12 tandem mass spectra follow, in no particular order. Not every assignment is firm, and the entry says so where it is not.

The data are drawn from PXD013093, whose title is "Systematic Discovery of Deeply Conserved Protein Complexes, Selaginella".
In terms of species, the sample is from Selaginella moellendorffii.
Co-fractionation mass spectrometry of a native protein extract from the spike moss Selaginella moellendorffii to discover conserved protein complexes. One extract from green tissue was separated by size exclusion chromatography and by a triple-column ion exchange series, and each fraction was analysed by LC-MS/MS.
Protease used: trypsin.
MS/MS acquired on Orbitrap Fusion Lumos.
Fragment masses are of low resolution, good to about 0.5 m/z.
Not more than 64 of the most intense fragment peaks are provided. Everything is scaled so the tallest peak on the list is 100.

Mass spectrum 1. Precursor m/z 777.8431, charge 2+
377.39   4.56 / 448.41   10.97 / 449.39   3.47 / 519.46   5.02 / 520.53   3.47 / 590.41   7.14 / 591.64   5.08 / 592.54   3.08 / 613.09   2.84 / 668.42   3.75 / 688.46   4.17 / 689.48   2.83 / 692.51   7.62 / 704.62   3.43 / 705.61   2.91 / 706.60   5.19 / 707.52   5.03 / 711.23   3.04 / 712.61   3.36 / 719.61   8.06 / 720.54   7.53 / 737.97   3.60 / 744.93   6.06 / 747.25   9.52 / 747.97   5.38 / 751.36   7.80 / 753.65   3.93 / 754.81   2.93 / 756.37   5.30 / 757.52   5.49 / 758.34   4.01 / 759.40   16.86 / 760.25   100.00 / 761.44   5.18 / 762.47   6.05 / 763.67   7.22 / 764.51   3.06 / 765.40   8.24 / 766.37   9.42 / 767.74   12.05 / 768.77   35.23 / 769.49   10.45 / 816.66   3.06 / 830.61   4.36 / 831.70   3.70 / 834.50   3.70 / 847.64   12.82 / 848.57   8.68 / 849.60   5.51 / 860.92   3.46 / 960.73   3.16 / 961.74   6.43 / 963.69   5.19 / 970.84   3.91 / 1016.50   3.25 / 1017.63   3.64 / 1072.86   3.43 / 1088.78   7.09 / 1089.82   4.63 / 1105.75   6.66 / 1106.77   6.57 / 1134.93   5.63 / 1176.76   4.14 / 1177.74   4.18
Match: FSDDQLQEAAASDR via the M+2 peak
Assignment confidence: 50%
Not ruled out: FSDDQLQ(+0.98)EAAASDR via the M+1 peak (20%); FSDDQ(+0.98)LQEAAASDR via the M+1 peak (20%)
Deamidation and a 13C precursor both add about 1 Da.
Peak annotations (best match): [(377.39, "y3+"), (448.41, "y4+"), (519.46, "y5+"), (590.41, "y6+"), (719.61, "y7+"), (847.64, "y8+"), (960.73, "y9+"), (1088.78, "y10+"), (706.60, "b6+"), (834.50, "b7+"), (963.69, "b8+"), (1105.75, "b10+"), (1176.76, "b11+"), (830.61, "y8-NH3+"), (688.46, "b6-H2O+"), (816.66, "b7-H2O+"), (1017.63, "b9-NH3+"), (449.39, "y4+ isotope"), (848.57, "y8+ isotope"), (1089.82, "y10+ isotope")]

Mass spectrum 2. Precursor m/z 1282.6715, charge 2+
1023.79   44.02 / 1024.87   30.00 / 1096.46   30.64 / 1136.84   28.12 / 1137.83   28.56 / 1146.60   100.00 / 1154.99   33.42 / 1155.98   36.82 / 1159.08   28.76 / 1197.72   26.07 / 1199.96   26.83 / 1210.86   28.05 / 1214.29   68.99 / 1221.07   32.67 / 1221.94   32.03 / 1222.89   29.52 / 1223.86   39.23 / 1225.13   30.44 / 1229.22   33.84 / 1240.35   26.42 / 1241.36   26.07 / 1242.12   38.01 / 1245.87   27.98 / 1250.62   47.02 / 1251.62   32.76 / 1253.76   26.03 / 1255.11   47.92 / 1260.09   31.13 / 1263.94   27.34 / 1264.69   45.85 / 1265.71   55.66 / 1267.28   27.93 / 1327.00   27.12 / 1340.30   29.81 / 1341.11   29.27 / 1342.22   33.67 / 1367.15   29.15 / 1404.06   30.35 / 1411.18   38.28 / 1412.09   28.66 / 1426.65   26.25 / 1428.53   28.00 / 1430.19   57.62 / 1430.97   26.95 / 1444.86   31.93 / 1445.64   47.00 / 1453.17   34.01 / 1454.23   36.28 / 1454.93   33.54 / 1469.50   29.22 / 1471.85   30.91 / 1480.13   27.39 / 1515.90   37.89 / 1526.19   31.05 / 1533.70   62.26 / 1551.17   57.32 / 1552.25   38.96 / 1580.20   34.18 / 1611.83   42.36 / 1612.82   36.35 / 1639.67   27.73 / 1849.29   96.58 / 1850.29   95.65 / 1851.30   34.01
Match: NASPTMLPSNPLGFITTGLFSAQAK via the M+1 peak
Assignment confidence: 40%
Not ruled out: none of these (60%)
Peak annotations: [(1023.79, "y10+"), (1136.84, "y11+"), (1454.23, "y14+"), (1551.17, "y15+"), (1849.29, "y18+"), (1146.60, "y22++"), (1223.86, "b12+"), (1263.94, "b13-NH3+"), (1024.87, "y10+ isotope"), (1552.25, "y15+ isotope"), (1850.29, "y18+ isotope")]

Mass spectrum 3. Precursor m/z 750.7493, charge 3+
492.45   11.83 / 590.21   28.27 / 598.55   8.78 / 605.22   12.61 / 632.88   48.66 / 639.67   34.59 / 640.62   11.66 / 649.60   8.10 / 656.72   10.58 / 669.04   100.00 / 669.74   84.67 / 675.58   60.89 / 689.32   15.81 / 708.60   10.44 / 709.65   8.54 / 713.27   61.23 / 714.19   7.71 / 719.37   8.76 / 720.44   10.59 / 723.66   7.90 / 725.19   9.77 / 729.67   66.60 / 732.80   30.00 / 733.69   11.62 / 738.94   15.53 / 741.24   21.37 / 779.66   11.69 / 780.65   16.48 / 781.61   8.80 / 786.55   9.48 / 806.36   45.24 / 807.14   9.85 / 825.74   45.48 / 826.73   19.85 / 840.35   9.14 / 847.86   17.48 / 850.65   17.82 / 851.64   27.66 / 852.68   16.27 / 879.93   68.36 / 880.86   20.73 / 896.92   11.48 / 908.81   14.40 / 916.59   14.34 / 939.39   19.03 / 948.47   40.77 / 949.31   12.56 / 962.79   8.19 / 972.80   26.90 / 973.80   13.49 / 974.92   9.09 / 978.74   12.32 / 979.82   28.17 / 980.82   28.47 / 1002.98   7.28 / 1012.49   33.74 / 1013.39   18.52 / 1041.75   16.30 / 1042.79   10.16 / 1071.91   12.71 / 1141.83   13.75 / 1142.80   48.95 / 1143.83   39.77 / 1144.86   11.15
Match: IIGAHFFSPAHVM(+15.99)PLLEVVR via the M+1 peak
Assignment confidence: 99%
Residues whose order the peaks leave open: G3-A4, P9-A10, P14-R20
Peak annotations: [(825.74, "y7+"), (972.80, "y8+"), (1071.91, "y9+"), (605.22, "y10++"), (689.32, "y12++"), (732.80, "y13++"), (806.36, "y14++"), (879.93, "y15++"), (948.47, "y16++"), (1012.49, "y18++"), (492.45, "b5+"), (786.55, "b7+"), (1041.75, "b10+"), (590.21, "b11++"), (713.27, "b13++"), (598.55, "y5-NH3+"), (723.66, "y13-H2O++"), (1002.98, "y18-H2O++"), (639.67, "b12++ or b6+"), (939.39, "b17++ or y16-H2O++"), (826.73, "y7+ isotope"), (973.80, "y8+ isotope"), (1042.79, "b10+ isotope")]

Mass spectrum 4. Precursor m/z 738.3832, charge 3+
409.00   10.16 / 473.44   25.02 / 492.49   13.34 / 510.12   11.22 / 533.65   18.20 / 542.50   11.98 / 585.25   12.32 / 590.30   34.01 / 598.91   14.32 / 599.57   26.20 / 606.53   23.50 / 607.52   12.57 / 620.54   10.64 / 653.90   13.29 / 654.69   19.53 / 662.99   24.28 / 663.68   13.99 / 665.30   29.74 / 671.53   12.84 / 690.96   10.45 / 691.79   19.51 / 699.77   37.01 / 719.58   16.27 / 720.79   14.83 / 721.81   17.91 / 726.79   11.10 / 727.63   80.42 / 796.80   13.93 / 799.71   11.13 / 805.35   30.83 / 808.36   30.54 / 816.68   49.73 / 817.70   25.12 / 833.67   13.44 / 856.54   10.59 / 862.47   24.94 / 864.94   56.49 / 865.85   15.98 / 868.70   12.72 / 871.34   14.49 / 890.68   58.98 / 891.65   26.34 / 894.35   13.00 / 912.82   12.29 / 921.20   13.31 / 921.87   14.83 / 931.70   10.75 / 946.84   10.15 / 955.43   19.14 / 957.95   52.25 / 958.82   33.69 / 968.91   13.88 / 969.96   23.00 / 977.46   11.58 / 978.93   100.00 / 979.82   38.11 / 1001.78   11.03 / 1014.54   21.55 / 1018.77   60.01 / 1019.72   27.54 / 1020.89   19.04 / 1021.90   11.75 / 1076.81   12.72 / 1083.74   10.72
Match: WADILKPGSVNTDPVFPN(+0.98)NK
Assignment confidence: 55%
Not ruled out: WADILKPGSVNTDPVFPNN(+0.98)K (40%)
Too few site-determining ions to place the modification firmly.
Peak annotations (best match): [(473.44, "y4+"), (620.54, "y5+"), (719.58, "y6+"), (816.68, "y7+"), (931.70, "y8+"), (808.36, "y15++"), (864.94, "y16++"), (921.20, "y17++"), (978.93, "y18++"), (599.57, "b5+"), (727.63, "b6+"), (699.77, "b13++"), (871.34, "b16++"), (977.46, "b18++"), (817.70, "y7+ isotope")]

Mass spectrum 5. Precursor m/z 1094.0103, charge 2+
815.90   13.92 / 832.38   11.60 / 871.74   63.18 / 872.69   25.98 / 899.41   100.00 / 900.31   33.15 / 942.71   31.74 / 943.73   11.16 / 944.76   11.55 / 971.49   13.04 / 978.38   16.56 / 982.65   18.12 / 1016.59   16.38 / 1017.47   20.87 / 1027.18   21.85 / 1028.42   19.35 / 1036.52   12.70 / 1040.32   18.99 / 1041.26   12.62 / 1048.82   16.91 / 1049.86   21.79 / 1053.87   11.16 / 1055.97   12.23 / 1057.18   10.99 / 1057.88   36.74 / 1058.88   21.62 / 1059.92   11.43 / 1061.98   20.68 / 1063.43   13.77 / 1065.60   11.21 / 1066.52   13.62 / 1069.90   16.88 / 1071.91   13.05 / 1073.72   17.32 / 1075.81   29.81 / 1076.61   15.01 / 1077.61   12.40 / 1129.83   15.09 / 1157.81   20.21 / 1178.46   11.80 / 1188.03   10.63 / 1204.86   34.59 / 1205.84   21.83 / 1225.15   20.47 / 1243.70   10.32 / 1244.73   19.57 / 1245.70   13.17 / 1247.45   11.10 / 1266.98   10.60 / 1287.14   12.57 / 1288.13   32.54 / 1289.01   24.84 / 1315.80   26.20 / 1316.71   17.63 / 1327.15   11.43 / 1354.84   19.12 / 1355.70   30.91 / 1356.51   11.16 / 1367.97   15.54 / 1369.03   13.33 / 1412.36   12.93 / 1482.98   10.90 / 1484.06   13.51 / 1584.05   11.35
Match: YYEFTDYFDAPNGPVFLK via the M+1 peak
Assignment confidence: 80%
Not ruled out: none of these (20%)
Peak annotations: [(871.74, "y8+"), (942.71, "y9+"), (1057.88, "y10+"), (1204.86, "y11+"), (1367.97, "y12+"), (1482.98, "y13+"), (1584.05, "y14+"), (982.65, "b7+"), (1244.73, "b9+"), (1315.80, "b10+"), (872.69, "y8+ isotope"), (943.73, "y9+ isotope"), (1058.88, "y10+ isotope"), (1205.84, "y11+ isotope"), (1245.70, "b9+ isotope"), (1316.71, "b10+ isotope"), (1369.03, "y12+ isotope")]

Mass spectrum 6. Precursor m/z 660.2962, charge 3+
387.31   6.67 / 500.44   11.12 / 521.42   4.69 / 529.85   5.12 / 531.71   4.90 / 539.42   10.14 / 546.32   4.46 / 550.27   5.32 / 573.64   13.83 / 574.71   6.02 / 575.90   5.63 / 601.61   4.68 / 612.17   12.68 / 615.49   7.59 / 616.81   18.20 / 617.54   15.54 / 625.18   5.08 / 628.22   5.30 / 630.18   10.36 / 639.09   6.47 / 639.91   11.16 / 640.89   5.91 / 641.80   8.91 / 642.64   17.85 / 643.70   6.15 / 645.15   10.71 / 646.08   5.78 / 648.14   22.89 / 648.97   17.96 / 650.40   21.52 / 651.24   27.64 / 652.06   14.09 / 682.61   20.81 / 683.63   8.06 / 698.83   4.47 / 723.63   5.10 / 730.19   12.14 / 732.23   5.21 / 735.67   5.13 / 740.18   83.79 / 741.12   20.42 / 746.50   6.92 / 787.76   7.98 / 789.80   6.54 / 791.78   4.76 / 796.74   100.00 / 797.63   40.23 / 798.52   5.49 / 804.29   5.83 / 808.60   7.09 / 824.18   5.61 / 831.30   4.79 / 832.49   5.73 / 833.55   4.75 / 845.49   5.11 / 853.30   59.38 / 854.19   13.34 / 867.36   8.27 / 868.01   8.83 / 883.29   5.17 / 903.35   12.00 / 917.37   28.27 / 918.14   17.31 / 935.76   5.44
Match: GSEILDMSSDQDSTDLHK via the M+1 peak
Assignment confidence: 90%
Residues whose order the peaks leave open: G1-S2, D10-D12, S13-K18
Peak annotations: [(529.85, "y9++"), (616.81, "y11++"), (682.61, "y12++"), (740.18, "y13++"), (796.74, "y14++"), (853.30, "y15++"), (917.37, "y16++"), (612.17, "y16+++"), (387.31, "b4+"), (500.44, "b5+"), (639.91, "b12++")]

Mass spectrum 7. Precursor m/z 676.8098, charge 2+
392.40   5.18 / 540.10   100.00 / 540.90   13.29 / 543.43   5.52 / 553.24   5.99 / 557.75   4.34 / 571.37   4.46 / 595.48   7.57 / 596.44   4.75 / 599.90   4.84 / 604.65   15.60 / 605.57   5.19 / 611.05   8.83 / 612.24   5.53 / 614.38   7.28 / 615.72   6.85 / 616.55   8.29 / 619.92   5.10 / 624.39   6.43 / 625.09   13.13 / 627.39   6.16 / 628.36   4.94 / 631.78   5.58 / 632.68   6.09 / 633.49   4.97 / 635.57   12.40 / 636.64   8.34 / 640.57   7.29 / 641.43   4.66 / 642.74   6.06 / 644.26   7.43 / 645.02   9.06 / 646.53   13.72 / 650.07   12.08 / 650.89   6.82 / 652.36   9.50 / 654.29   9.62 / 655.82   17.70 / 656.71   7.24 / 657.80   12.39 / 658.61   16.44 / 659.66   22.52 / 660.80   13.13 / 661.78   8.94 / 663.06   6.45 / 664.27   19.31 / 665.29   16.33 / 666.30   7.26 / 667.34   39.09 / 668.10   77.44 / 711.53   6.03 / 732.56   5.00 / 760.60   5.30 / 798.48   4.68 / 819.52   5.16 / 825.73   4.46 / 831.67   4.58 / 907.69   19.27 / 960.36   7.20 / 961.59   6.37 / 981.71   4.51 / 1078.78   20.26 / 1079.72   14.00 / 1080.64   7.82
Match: unknown

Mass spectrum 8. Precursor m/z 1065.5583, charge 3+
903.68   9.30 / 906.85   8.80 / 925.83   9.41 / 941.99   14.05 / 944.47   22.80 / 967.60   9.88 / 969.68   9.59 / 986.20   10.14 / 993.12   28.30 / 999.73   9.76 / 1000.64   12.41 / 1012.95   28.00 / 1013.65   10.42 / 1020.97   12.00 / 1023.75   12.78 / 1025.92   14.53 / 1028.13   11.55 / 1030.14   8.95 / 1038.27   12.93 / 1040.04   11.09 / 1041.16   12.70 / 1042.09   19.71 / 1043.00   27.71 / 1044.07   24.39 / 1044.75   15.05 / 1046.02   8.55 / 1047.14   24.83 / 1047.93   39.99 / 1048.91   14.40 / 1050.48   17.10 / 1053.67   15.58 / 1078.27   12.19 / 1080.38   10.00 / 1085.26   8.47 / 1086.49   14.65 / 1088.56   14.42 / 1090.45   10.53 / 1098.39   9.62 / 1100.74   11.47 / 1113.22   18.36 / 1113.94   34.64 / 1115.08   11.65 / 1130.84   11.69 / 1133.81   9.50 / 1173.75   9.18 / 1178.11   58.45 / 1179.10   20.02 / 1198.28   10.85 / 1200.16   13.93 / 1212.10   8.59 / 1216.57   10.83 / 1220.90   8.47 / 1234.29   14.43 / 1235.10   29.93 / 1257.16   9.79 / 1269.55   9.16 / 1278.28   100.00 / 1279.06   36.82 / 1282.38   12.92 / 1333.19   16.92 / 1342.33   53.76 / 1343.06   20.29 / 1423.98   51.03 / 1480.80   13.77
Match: M(+15.99)SNYQSLEAAVTAAAEFLN(+0.98)AAVKPVLVAGNK
Assignment confidence: 35%
Not ruled out: M(+15.99)SNYQSLEAAVTAAAEFLNAAVKPVLVAGN(+0.98)K (15%); none of these (50%)
Peak annotations (best match): [(993.12, "y20++"), (1078.27, "y22++"), (1113.94, "y23++"), (1178.11, "y24++"), (1278.28, "y26++"), (1342.33, "y27++"), (1423.98, "y28++"), (1480.80, "y29++"), (1050.48, "b20++")]

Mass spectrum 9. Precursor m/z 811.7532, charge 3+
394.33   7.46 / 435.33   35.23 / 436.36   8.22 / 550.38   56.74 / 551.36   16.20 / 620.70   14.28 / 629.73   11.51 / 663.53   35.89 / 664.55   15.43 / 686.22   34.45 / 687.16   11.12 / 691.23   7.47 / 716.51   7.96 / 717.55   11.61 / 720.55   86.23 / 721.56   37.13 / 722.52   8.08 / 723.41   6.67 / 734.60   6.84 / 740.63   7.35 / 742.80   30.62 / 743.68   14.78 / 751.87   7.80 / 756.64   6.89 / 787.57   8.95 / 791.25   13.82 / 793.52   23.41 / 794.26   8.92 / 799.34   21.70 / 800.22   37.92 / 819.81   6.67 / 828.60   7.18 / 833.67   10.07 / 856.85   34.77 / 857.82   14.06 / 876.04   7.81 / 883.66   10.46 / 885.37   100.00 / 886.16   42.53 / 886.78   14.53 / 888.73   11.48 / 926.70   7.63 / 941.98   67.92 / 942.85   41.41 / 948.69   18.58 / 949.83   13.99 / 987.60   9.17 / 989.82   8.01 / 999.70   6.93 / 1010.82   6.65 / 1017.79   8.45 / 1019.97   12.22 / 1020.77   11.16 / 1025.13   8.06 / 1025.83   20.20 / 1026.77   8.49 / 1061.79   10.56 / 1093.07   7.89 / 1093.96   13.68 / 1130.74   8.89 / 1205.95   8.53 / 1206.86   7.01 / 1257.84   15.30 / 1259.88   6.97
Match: VFFPYTQAATMLLDLGIDPYR via the M+2 peak
Assignment confidence: 70%
Not ruled out: VFFPYTQ(+0.98)AATMLLDLGIDPYR via the M+1 peak (30%)
Deamidation and a 13C precursor both add about 1 Da.
Peak annotations (best match): [(435.33, "y3+"), (550.38, "y4+"), (663.53, "y5+"), (720.55, "y6+"), (833.67, "y7+"), (948.69, "y8+"), (1061.79, "y9+"), (1019.97, "y18++"), (1093.07, "y19++"), (394.33, "b3+"), (883.66, "b7+"), (1025.83, "b9+"), (1257.84, "b11+"), (629.73, "b11++"), (686.22, "b12++"), (742.80, "b13++"), (800.22, "b14++"), (856.85, "b15++"), (885.37, "b16++"), (941.98, "b17++"), (1010.82, "y18-H2O++"), (620.70, "b11-H2O++"), (791.25, "b14-H2O++"), (876.04, "b16-H2O++"), (926.70, "a8+"), (436.36, "y3+ isotope"), (551.36, "y4+ isotope"), (664.55, "y5+ isotope"), (721.56, "y6+ isotope"), (949.83, "y8+ isotope"), (1026.77, "b9+ isotope")]

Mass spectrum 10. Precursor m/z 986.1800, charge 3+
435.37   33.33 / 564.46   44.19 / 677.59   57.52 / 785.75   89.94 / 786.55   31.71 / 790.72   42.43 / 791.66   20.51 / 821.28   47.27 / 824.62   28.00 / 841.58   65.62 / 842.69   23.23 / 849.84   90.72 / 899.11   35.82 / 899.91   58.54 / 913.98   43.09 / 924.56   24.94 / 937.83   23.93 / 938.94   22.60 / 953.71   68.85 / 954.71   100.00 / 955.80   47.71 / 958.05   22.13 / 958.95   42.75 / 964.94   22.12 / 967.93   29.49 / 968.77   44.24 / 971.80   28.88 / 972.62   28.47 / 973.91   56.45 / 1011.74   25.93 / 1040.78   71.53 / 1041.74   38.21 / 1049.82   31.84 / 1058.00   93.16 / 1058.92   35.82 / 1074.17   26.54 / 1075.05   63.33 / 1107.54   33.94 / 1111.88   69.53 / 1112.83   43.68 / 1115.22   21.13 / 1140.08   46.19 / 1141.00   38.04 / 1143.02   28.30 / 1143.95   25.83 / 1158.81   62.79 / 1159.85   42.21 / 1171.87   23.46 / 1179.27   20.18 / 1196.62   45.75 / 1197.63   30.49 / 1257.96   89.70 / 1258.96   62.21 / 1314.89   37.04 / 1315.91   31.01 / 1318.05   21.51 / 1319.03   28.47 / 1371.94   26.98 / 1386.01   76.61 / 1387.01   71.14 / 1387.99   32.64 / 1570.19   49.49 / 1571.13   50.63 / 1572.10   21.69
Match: AEVGNEAAVLGFVGAPFTLASYIIEGGSSK via the M+2 peak
Assignment confidence: 95%
Residues whose order the peaks leave open: A1-A7, P16-L19, S28-K30
Peak annotations: [(435.37, "y5+"), (564.46, "y6+"), (677.59, "y7+"), (790.72, "y8+"), (953.71, "y9+"), (1040.78, "y10+"), (1111.88, "y11+"), (1570.19, "y15+"), (785.75, "y15++"), (821.28, "y16++"), (849.84, "y17++"), (899.11, "y18++"), (1058.00, "y21++"), (1107.54, "y22++"), (1143.02, "y23++"), (841.58, "b9+"), (954.71, "b10+"), (1011.74, "b11+"), (1158.81, "b12+"), (1257.96, "b13+"), (1314.89, "b14+"), (1386.01, "b15+"), (958.05, "b20++"), (1140.08, "b23++"), (1196.62, "b24++"), (1318.05, "b27++"), (824.62, "b9-NH3+"), (791.66, "y8+ isotope"), (842.69, "b9+ isotope"), (955.80, "b10+ isotope"), (1041.74, "y10+ isotope"), (1112.83, "y11+ isotope"), (1159.85, "b12+ isotope"), (1258.96, "b13+ isotope"), (1315.91, "b14+ isotope"), (1387.01, "b15+ isotope"), (1571.13, "y15+ isotope")]

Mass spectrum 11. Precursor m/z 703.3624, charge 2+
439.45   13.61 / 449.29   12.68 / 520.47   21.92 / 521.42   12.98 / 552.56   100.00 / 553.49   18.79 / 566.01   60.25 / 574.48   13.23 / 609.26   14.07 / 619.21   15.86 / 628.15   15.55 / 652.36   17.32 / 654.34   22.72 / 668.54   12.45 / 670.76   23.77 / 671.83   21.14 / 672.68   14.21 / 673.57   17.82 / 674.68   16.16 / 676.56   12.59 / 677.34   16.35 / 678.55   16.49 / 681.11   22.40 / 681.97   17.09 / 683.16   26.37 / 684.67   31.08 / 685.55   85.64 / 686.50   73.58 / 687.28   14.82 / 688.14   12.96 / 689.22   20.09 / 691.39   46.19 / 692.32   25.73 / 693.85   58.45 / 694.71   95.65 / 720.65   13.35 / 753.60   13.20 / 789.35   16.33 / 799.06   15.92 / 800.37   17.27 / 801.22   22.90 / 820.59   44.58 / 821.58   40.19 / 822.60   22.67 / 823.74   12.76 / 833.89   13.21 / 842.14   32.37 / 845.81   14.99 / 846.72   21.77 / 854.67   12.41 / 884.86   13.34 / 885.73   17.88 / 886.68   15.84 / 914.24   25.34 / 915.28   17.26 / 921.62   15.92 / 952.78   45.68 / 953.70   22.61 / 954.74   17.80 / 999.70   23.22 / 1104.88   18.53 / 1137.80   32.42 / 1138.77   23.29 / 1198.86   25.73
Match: GPLGQMTTVASQSK via the M+1 peak
Assignment confidence: 99%
Residues whose order the peaks leave open: G1-L3, G4-Q5, T8-V9, S11-K14
Peak annotations: [(449.29, "y4+"), (520.47, "y5+"), (720.65, "y7+"), (821.58, "y8+"), (952.78, "y9+"), (1137.80, "y11+"), (685.55, "b7+"), (885.73, "b9+"), (668.54, "b7-NH3+"), (693.85, "parent-H2O++"), (822.60, "y8+ isotope"), (953.70, "y9+ isotope"), (1138.77, "y11+ isotope")]

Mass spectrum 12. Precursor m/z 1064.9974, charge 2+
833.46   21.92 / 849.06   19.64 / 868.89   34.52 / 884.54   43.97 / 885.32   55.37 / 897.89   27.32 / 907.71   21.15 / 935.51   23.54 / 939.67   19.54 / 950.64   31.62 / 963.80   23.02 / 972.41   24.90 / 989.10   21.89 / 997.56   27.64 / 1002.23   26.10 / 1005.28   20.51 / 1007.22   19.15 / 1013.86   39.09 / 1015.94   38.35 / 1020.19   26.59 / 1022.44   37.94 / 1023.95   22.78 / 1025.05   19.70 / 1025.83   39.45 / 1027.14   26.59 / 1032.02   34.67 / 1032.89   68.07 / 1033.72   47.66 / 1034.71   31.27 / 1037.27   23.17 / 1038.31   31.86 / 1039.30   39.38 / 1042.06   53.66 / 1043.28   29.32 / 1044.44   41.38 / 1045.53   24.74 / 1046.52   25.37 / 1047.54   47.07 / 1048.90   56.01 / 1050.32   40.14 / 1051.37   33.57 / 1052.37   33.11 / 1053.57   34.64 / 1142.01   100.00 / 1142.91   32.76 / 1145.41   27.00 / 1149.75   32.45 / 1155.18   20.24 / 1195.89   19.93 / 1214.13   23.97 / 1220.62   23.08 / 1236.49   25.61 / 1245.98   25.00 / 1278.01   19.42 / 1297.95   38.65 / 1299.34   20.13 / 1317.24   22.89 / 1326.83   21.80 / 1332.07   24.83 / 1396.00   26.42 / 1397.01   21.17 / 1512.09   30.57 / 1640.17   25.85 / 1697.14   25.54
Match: GEFVGGADVM(+15.99)SELAESGEISK via the M+1 peak
Assignment confidence: 20%
Not ruled out: SSYSHQSSASSLPSVSSFQR (10%); none of these (70%)
The evidence is split between these peptides.
Peak annotations (best match): [(1149.75, "y11+"), (897.89, "y18++")]